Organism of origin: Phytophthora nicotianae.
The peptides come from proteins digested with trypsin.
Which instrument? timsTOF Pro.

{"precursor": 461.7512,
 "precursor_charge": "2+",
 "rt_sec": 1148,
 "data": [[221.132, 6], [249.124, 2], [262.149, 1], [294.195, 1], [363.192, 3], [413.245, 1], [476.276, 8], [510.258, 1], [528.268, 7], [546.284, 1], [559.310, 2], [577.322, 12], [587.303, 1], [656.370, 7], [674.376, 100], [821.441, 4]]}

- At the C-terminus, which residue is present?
  Lysine, written K.

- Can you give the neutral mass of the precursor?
  921.488 Da [(m/z − 1.00728) × 2].

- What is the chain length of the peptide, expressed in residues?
  Number of residues: 8.

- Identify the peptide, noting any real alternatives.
  TFPTLTDK - confident, 99%

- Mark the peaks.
  y3	363.192
y4	476.276
y5	577.322
y6	674.376
y7	821.441
b2	249.124
y5-18	559.310
y6-18	656.370
a2	221.132
internal-PTLT	413.245
internal-PTLTD	528.268

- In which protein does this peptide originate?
  Thioredoxin-like fold domain-containing protein (L917_20331, W2K192), residues 144 to 151 (other genes whose proteins hold it: 2).